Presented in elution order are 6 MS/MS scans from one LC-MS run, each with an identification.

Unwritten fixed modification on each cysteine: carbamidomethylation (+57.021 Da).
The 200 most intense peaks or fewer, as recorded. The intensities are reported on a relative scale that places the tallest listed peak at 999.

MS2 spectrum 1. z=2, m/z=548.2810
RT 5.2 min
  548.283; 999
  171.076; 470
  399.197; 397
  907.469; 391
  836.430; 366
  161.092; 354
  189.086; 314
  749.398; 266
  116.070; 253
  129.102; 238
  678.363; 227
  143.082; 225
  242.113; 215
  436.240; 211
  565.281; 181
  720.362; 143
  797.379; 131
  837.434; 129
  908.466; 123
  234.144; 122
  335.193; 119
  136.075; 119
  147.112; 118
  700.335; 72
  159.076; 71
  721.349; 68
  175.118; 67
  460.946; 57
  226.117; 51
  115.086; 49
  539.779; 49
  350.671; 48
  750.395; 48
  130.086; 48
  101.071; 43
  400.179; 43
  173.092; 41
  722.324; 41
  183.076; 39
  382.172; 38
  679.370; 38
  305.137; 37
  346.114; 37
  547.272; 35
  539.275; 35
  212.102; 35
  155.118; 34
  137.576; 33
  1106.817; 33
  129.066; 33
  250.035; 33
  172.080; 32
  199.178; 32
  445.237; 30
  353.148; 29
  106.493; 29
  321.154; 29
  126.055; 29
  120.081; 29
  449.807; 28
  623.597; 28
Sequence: STASALETTSK, probability 99%
Fragment annotation:
147.112: y1
234.144: y2
335.193: y3
436.240: y4
565.281: y5
678.363: y6
749.398: y7
836.430: y8
907.469: y9
189.086: b2
129.102: y1-H2O
130.086: y1-NH3
445.237: y9-H2O++
171.076: b2-H2O
242.113: b3-H2O
400.179: b5-H2O
161.092: a2
539.275: precursor-H2O++
159.076: internal-AS
173.092: internal-TA
172.080: b2-H2O M+1
679.370: y6 M+1
750.395: y7 M+1
837.434: y8 M+1
908.466: y9 M+1

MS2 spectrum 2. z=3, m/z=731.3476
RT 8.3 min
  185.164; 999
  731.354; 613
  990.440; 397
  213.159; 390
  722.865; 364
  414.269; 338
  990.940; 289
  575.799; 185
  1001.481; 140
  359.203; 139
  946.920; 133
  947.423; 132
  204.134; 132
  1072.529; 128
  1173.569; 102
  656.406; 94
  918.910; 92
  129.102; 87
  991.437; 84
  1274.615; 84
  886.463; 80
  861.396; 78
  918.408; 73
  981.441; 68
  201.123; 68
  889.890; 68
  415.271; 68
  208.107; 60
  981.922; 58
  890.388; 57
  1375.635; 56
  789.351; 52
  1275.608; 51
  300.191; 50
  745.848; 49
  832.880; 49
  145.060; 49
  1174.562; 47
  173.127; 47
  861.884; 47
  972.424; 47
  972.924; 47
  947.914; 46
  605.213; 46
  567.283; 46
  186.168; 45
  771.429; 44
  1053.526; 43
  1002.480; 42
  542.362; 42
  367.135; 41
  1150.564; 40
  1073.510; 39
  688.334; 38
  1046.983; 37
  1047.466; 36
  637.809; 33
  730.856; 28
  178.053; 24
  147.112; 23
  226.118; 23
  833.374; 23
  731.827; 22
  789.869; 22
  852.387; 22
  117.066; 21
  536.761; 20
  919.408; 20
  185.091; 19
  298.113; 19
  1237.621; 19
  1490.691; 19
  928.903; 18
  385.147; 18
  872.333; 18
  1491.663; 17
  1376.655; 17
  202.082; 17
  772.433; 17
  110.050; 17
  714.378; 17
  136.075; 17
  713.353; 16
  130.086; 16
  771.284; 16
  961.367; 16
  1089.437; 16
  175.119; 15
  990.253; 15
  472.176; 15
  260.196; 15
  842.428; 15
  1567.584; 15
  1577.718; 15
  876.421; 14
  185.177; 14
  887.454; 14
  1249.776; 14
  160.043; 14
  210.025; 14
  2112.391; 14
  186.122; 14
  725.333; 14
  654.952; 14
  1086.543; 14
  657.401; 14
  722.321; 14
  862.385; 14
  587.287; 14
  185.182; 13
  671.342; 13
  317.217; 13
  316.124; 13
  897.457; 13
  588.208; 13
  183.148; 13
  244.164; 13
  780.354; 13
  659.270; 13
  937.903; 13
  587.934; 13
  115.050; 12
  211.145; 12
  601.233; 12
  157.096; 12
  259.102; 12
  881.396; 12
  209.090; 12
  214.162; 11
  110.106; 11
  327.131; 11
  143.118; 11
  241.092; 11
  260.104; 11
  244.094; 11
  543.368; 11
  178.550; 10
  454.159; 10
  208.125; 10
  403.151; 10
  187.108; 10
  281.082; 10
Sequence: VLSGGGGSSDTTTADDDNKPIGK, probability 99%
Fragment annotation:
147.112: y1
204.134: y2
317.217: y3
414.269: y4
542.362: y5
656.406: y6
771.429: y7
886.463: y8
1001.481: y9
1072.529: y10
536.761: y10++
1173.569: y11
587.287: y11++
1274.615: y12
637.809: y12++
688.334: y13++
1490.691: y14
745.848: y14++
1577.718: y15
832.880: y16++
861.396: y17++
946.920: y20++
990.440: y21++
1046.983: y22++
213.159: b2
300.191: b3
918.408: b11
889.890: b19++
129.102: y1-H2O
130.086: y1-NH3
186.122: y2-H2O
187.108: y2-NH3
780.354: y15-H2O++
852.387: y17-H2O++
881.396: y18-NH3++
981.441: y21-H2O++
981.922: y21-NH3++
185.164: a2
725.333: precursor-H2O+++
115.050: internal-GG
117.066: internal-SG-CO
145.060: internal-SG
173.127: internal-LS-CO
201.123: internal-LS
202.082: internal-SGG
259.102: internal-SGGG
214.162: b2 M+1
415.271: y4 M+1
543.368: y5 M+1
772.433: y7 M+1
833.374: y16++ M+1
890.388: b19++ M+1
919.408: b11 M+1
947.423: y20++ M+1
990.940: y21++ M+1
991.437: y21++ M+2
1002.480: y9 M+1
1174.562: y11 M+1
1275.608: y12 M+1

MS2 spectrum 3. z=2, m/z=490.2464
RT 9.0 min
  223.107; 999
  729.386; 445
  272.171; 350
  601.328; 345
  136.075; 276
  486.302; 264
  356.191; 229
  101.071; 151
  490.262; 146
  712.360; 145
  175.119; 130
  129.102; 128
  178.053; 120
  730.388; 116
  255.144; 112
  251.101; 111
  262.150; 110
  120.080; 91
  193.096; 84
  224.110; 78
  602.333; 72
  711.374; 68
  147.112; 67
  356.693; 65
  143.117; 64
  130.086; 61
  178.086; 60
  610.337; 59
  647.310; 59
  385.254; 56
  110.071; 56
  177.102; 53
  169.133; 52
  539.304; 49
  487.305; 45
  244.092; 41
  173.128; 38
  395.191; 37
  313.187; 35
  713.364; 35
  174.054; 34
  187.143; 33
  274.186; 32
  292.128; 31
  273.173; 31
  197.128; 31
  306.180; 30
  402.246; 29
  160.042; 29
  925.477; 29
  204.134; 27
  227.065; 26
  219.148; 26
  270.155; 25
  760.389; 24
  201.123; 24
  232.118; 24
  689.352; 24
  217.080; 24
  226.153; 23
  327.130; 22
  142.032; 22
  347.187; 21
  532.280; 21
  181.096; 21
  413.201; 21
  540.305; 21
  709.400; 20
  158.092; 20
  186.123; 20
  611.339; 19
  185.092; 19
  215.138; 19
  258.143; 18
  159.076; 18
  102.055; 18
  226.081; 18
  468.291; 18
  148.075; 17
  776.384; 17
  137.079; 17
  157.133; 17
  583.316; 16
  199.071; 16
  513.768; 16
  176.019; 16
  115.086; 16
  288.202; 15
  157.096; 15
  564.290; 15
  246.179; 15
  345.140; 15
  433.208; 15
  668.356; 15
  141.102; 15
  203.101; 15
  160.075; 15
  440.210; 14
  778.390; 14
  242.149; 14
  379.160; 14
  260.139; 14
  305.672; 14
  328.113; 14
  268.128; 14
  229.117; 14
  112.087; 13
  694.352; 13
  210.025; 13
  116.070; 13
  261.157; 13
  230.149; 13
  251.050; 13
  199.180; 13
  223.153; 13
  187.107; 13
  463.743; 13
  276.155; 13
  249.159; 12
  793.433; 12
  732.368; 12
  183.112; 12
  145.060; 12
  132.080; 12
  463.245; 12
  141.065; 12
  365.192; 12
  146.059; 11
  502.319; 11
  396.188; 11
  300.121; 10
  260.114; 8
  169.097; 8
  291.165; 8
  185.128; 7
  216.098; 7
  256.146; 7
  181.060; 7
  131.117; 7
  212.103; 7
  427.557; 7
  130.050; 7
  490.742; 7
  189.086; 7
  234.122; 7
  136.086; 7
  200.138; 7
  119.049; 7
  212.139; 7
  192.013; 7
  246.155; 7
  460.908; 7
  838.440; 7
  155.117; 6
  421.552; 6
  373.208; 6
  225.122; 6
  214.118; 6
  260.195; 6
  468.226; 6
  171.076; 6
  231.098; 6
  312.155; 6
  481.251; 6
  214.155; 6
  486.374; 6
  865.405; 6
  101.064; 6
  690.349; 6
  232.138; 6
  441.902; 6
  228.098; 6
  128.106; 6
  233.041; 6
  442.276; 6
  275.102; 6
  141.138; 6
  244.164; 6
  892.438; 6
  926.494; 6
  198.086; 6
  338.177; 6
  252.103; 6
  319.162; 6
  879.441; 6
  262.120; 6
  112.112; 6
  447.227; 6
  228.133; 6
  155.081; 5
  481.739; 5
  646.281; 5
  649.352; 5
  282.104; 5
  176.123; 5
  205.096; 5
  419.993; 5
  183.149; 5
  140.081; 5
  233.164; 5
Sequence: SYQDTIPR, probability 99%
Fragment annotation:
175.119: y1
272.171: y2
385.254: y3
486.302: y4
601.328: y5
729.386: y6
251.101: b2
379.160: b3
158.092: y1-NH3
255.144: y2-NH3
468.291: y4-H2O
583.316: y5-H2O
711.374: y6-H2O
712.360: y6-NH3
356.191: y6-H2O++
223.107: a2
187.143: internal-TI-CO
189.086: internal-DT-CO
197.128: internal-TI-H2O
199.071: internal-DT-H2O
215.138: internal-TI
216.098: internal-QD-CO
217.080: internal-DT
244.092: internal-QD
292.128: internal-YQ
327.130: internal-QDT-H2O
345.140: internal-QDT
101.071: Imm-Q
112.087: Imm-R-NH3
136.075: Imm-Y
137.079: Imm-Y M+1
176.123: y1 M+1
224.110: a2 M+1
252.103: b2 M+1
256.146: y2-NH3 M+1
273.173: y2 M+1
356.693: y6-H2O++ M+1
487.305: y4 M+1
602.333: y5 M+1
713.364: y6-NH3 M+1
730.388: y6 M+1

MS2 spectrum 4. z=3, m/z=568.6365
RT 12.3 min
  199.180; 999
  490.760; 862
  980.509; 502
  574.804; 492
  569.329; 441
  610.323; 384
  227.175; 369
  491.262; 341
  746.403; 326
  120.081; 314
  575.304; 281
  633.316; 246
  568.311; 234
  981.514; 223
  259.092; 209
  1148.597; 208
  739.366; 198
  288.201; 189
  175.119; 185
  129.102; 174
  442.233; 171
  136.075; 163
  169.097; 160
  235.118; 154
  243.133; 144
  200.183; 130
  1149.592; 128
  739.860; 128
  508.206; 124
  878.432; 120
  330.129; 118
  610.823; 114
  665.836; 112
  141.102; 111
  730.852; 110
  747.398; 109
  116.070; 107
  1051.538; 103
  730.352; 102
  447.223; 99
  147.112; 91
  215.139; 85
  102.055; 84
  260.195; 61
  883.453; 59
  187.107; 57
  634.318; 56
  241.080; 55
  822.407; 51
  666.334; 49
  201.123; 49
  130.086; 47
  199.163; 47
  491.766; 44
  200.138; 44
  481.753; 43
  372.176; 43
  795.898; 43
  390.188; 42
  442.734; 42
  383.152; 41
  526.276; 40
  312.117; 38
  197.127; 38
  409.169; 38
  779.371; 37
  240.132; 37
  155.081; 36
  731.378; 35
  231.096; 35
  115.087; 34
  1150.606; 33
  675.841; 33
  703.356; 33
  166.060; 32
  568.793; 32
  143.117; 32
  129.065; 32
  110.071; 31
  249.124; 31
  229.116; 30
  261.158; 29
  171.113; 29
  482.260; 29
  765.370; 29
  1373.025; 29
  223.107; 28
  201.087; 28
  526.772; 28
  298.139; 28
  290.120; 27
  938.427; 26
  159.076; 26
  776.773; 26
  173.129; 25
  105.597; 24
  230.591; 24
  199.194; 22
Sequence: IIEEAPAPHLSEELR, probability 99%
Fragment annotation:
175.119: y1
288.201: y2
633.316: y5
746.403: y6
883.453: y7
442.233: y7++
980.509: y8
490.760: y8++
1051.538: y9
526.276: y9++
1148.597: y10
574.804: y10++
610.323: y11++
739.366: y13++
795.898: y14++
227.175: b2
481.753: y8-H2O++
665.836: y12-H2O++
730.352: y13-H2O++
730.852: y13-NH3++
199.180: a2
141.102: internal-AP-CO
169.097: internal-AP
173.129: internal-LS-CO
201.087: internal-EA
201.123: internal-LS
215.139: internal-IE-CO
231.096: internal-EE-CO
235.118: internal-PH
240.132: internal-APA
241.080: internal-EE-H2O
243.133: internal-IE
259.092: internal-EE
298.139: internal-EAP
312.117: internal-EEA-H2O
330.129: internal-EEA
372.176: internal-IEE
102.055: Imm-E
110.071: Imm-H
200.183: a2 M+1
442.734: y7++ M+1
491.262: y8++ M+1
491.766: y8++ M+2
526.772: y9++ M+1
575.304: y10++ M+1
610.823: y11++ M+1
634.318: y5 M+1
666.334: y12-H2O++ M+1
981.514: y8 M+1
1149.592: y10 M+1

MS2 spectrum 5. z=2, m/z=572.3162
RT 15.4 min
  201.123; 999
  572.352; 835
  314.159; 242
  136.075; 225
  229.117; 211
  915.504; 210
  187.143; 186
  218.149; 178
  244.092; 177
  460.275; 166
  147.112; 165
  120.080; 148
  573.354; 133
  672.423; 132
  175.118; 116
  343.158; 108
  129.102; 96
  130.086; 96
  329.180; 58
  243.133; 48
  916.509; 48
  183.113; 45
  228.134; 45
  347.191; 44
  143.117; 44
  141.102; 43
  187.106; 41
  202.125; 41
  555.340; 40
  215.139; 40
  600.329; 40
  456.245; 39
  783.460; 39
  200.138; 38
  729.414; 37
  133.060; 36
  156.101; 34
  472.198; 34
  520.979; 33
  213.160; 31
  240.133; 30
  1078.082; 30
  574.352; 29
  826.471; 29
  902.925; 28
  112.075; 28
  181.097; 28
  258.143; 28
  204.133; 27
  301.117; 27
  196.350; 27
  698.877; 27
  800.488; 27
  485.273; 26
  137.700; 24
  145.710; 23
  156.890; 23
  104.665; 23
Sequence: DIDQVILEAK, probability 99%
Fragment annotation:
147.112: y1
218.149: y2
347.191: y3
460.275: y4
672.423: y6
800.488: y7
915.504: y8
229.117: b2
472.198: b4
129.102: y1-H2O
130.086: y1-NH3
200.138: y2-H2O
329.180: y3-H2O
783.460: y7-NH3
201.123: a2
213.160: internal-VI
215.139: internal-LE-CO
228.134: internal-QV
243.133: internal-LE
244.092: internal-DQ
343.158: internal-DQV
456.245: internal-IDQV
202.125: a2 M+1
916.509: y8 M+1

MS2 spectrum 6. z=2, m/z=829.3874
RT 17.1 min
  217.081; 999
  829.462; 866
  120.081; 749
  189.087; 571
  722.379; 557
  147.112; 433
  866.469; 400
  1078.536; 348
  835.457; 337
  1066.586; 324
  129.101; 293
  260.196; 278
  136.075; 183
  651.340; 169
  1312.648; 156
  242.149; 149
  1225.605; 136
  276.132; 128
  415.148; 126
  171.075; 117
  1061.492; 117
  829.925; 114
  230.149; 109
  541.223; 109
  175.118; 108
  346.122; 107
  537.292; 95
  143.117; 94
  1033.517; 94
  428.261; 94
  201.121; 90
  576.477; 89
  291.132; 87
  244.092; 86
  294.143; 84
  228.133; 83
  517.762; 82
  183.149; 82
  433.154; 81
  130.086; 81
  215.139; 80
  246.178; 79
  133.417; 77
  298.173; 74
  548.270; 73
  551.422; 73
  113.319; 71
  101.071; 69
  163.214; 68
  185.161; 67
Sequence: SEESFDQLANNYLK, probability 99%
Fragment annotation:
147.112: y1
260.196: y2
537.292: y4
651.340: y5
722.379: y6
835.457: y7
1078.536: y9
1225.605: y10
1312.648: y11
217.081: b2
346.122: b3
433.154: b4
129.101: y1-H2O
130.086: y1-NH3
415.148: b4-H2O
189.087: a2
242.149: internal-QL
244.092: internal-DQ
101.071: Imm-Q
120.081: Imm-F
136.075: Imm-Y

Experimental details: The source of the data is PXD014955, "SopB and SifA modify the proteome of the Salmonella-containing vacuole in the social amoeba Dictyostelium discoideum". Organisms in this study: Dictyostelium discoideum and Salmonella enterica subsp. enterica serovar Typhimurium str. 14028S. Recorded for this sample: fraction: gel slice 4. The proteins were cleaved with trypsin. Instrument used: Q Exactive. Fragmentation used: HCD.